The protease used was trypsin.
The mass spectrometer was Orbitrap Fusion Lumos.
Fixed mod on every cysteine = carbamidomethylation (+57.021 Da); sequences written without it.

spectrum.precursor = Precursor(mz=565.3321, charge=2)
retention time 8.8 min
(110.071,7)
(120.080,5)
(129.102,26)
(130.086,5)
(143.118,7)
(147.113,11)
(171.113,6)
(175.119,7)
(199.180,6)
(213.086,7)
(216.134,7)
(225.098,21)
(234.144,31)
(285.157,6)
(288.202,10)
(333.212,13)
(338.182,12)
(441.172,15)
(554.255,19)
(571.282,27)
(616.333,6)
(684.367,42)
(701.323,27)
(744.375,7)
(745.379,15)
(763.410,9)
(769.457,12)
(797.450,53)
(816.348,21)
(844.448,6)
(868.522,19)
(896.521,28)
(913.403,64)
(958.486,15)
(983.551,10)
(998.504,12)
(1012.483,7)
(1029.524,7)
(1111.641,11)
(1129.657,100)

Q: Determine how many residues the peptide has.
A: Number of residues: 10.

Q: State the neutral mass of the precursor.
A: The value is 1128.650 Da, the product of (m/z − 1.00728) and 2.

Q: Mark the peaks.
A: 129.102 is y1-18, 130.086 is y1-17, 147.113 is y1, 216.134 is y2-18, 234.144 is y2, 333.212 is y3, 554.255 is b5-17, 571.282 is b5, 684.367 is b6, 769.457 is a7, 797.450 is b7, 868.522 is a8, 896.521 is b8, 983.551 is b9, 1129.657 is p

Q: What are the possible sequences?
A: RGIEDIIVSK [very strong]

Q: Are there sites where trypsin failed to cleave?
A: Missed cleavages: 1; C-terminal to R1.

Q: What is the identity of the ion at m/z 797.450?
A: It is b7 at m/z 797.450: the first 7 residues (RGIEDII), charge 1+.

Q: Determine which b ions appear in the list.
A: b5, b6, b7, b8 and b9.

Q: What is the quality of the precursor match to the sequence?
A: m/z calculated: 565.3324. Resulting error: -0.6 ppm.